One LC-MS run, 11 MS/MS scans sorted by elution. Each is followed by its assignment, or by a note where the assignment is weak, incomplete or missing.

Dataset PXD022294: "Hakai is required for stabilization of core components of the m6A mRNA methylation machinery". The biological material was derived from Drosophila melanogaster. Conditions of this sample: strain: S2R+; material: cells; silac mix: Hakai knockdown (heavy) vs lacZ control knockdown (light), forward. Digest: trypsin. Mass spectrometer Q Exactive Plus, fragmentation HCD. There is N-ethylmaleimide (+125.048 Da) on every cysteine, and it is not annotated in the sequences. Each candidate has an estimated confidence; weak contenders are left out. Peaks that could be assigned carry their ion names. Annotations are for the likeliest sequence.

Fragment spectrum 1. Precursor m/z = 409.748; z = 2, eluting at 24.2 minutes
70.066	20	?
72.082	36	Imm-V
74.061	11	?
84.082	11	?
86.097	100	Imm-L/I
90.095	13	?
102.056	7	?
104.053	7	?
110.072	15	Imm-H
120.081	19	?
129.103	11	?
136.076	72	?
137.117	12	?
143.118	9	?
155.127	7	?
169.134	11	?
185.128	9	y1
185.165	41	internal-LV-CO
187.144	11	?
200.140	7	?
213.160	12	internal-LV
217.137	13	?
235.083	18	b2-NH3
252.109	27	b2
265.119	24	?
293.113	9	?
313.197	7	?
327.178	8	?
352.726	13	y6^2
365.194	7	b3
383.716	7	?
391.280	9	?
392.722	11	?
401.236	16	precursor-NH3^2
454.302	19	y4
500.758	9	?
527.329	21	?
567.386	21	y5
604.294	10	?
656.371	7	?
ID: NHLLVGR(+10.01)
ID confidence: high, 98%
PTMs: a heavy SILAC label on R7 | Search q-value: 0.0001 | Protein's organism: Drosophila melanogaster

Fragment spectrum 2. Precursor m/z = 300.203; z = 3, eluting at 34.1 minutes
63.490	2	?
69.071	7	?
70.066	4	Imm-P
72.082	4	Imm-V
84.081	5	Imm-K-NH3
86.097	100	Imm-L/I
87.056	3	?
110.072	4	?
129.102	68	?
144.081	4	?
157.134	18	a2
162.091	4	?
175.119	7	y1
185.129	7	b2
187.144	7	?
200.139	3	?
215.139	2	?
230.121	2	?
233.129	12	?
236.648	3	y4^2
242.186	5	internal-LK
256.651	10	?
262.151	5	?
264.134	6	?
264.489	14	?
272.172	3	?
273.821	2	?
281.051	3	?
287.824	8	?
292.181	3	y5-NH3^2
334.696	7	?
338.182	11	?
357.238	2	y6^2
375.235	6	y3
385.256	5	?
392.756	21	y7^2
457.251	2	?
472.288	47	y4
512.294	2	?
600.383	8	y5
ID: IALKPTVR at M+1
ID confidence: high, 99%
PTMs: none | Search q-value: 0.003 | Protein's organism: Drosophila melanogaster

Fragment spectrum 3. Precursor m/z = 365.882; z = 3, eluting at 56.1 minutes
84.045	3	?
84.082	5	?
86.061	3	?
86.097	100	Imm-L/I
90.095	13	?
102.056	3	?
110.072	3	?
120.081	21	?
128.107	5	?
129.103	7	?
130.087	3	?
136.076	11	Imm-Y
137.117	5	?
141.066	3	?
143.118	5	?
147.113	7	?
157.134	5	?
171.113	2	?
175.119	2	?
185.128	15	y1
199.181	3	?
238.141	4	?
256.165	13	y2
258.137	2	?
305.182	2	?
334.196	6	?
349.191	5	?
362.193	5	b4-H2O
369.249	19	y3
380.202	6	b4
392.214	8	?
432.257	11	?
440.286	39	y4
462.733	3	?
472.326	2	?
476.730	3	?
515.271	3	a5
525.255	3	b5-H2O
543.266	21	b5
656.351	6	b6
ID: K(+8.01)AGDYLALAR(+10.01)
ID confidence: high, 99%
PTMs: a heavy SILAC label on K1 and a heavy SILAC label on R10 | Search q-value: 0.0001 | Protein's organism: Drosophila melanogaster

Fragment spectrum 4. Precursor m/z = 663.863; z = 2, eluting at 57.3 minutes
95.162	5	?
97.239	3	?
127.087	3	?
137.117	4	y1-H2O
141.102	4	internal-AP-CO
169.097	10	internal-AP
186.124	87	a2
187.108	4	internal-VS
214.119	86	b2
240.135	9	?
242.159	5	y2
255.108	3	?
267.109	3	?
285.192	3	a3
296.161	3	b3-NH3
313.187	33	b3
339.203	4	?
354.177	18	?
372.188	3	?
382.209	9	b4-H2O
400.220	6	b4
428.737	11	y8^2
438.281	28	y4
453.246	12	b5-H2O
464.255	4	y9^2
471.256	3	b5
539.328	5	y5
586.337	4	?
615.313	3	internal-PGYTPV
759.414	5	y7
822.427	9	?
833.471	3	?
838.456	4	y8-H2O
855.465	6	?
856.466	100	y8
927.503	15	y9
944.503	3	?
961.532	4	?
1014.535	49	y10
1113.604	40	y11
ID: NVVSAPGYTPVSK(+8.01)
ID confidence: high, 99%
PTMs: a heavy SILAC label on K13 | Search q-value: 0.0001 | Protein's organism: Drosophila melanogaster

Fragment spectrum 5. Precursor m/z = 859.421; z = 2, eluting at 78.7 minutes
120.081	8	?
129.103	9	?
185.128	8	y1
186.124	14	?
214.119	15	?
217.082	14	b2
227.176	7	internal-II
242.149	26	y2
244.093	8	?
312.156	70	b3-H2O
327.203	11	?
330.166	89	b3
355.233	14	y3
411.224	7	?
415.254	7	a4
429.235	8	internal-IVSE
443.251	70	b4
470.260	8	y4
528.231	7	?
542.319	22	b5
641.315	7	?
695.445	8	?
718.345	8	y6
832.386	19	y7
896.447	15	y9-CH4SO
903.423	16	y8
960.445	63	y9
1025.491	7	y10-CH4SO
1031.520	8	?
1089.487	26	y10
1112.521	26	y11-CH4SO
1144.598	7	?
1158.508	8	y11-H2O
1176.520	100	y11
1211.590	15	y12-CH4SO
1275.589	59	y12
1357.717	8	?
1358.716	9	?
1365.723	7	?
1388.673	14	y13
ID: DTIIVSEGANTM(+15.99)DIGR(+10.01)
ID confidence: high, 99%
PTMs: oxidation on M12 and a heavy SILAC label on R16 | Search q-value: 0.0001 | Protein's organism: Drosophila melanogaster

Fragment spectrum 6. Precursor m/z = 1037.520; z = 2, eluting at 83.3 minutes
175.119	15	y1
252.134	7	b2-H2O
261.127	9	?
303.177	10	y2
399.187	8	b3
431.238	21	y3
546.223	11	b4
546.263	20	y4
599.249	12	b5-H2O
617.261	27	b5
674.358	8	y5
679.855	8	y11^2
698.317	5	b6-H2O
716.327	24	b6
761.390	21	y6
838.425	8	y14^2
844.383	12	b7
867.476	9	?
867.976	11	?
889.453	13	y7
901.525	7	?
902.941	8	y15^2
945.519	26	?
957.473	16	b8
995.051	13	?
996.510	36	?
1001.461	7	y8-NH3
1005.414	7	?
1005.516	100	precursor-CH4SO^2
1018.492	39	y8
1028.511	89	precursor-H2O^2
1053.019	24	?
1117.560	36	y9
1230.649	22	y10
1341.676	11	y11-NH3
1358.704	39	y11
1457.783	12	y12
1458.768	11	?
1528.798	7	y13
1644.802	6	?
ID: (+42.01)-INEM(+15.99)AVQIVEQSKDQQR
ID confidence: medium, 80%
Not ruled out: anything else [very low, 20%]

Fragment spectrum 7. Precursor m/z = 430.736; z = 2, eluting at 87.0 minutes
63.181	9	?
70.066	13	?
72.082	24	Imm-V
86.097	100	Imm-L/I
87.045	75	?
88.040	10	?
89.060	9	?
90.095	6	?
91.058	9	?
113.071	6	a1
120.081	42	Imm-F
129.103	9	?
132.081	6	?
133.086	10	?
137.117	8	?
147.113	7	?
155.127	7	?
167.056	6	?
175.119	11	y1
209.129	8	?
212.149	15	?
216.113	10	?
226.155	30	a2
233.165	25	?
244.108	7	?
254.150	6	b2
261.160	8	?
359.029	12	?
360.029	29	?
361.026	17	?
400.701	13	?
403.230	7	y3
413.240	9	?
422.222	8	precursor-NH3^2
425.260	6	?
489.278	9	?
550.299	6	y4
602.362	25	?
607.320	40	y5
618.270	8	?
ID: (+26.02)-NLGFVER
ID confidence: low, 55%
Not ruled out: anything else [low, 45%]

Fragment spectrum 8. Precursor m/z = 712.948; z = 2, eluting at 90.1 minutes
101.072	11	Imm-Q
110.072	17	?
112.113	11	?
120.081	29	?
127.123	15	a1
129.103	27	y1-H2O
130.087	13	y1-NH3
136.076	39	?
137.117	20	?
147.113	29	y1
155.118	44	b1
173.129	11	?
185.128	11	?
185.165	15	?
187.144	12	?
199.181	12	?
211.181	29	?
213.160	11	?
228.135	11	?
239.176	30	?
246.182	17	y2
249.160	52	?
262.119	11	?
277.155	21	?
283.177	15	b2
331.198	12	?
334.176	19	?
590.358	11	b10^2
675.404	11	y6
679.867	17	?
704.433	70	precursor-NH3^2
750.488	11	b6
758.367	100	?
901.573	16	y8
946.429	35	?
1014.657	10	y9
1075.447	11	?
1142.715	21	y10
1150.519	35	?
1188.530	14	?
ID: (+26.02)-KQQILLSTQLVK
ID confidence: fairly high, 85%
Not ruled out: anything else [very low, 15%]
PTMs: an acetaldehyde adduct on the N-terminus | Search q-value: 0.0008

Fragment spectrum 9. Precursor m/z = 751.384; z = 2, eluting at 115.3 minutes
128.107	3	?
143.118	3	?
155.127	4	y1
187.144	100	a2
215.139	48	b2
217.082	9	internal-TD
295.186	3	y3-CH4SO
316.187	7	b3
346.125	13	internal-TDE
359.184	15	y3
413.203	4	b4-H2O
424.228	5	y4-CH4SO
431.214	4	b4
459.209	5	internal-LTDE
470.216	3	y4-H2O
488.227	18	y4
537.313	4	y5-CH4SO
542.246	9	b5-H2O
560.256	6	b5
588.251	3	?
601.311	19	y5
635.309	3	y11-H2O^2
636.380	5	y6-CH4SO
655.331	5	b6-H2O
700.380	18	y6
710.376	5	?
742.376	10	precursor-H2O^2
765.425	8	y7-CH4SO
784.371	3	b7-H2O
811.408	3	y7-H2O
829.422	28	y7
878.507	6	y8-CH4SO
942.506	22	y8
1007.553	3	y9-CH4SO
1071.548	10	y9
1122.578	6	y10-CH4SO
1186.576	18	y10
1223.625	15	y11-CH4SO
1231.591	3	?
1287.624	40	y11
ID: TLTDELEVIEGM(+15.99)K(+8.01)
ID confidence: high, 99%
PTMs: oxidation on M12 and a heavy SILAC label on K13 | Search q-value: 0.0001 | Protein's organism: Drosophila melanogaster

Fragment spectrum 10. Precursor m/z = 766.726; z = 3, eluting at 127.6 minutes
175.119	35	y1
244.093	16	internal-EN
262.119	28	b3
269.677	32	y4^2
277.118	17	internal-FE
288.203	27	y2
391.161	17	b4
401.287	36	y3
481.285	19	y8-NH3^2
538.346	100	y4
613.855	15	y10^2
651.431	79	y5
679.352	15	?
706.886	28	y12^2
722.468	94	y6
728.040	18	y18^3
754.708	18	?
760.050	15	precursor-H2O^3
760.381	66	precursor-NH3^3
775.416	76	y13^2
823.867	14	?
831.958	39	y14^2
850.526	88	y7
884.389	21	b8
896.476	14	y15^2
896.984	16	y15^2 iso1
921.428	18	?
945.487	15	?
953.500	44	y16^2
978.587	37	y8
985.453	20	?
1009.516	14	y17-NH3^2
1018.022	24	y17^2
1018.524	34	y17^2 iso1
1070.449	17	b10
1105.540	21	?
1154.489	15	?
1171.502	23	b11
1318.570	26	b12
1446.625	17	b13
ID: GGFENELHADTFQQAIHLLR at M+2
ID confidence: high, 99%
PTMs: none | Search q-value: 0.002 | Protein's organism: Drosophila melanogaster

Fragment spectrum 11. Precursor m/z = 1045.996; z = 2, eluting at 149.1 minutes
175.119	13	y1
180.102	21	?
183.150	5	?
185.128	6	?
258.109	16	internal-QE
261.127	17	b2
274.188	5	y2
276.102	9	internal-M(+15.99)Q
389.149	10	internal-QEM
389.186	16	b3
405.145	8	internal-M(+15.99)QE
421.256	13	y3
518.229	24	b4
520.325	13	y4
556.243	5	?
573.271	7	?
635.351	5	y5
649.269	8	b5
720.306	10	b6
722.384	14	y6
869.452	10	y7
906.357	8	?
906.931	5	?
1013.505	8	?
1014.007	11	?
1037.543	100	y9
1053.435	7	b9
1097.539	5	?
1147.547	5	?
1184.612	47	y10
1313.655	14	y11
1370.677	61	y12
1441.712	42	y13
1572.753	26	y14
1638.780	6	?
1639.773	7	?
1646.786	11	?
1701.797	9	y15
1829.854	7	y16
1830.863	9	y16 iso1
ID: LM(+15.99)QEMAGEFPAFSDVFVR at M+1
ID confidence: high, 99%
PTMs: oxidation on M2 | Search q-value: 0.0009 | Protein's organism: Drosophila melanogaster